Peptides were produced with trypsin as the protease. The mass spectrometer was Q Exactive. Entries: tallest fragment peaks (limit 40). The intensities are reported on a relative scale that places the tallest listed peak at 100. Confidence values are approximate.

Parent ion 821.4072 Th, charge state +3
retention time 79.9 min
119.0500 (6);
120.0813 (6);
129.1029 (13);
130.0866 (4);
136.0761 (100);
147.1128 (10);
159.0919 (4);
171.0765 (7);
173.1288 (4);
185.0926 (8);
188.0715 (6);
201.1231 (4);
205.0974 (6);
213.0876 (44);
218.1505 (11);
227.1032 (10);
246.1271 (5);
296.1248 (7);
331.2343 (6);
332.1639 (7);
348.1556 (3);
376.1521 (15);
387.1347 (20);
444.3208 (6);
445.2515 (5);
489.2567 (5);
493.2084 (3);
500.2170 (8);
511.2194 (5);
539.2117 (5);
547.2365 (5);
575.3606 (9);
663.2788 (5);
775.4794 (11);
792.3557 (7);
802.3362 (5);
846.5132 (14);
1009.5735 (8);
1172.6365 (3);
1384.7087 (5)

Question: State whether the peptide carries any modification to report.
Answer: Yes, it carries carbamidomethylation on C6.

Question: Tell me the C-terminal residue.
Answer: K, that is, lysine.

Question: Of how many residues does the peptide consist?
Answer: Length: 21 residues.

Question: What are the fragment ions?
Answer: y1 +K 147.1128 | y2 +A 218.1505 | y3 +I 331.2343 | y4 +L 444.3208 | y5 +M 575.3606 | y7 +TV 775.4794 | y8 +A 846.5132 | y9 +Y 1009.5735 | y10 +Y 1172.6365 | y12 +PD 1384.7087 | b7 802.3362 | y1-H2O 129.1029 | y1-NH3 130.0866 | y2-NH3 201.1231 | b2-H2O 171.0765 | b5-H2O 511.2194 | internal PD-CO 185.0926 | internal PD 213.0876 | internal PE 227.1032 | internal TVM 332.1639 | internal PDY 376.1521 | internal PEC(+57.02) 387.1347 | internal TVML 445.2515 | internal PEC(+57.02)I 500.2170 | internal PDYY 539.2117 | internal PEC(+57.02)IY 663.2788 | immonium Y 136.0761

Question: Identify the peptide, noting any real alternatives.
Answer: STNPEC(+57.02)IYLPDYYATVMLIAK, very strong, 99%

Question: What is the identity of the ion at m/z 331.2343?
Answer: m/z 331.2343: y3, the last 3 residues (IAK), charge 1+.

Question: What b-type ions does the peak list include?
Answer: b7.

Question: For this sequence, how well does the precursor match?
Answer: theoretical_mz=821.4043; error=+3.6 ppm.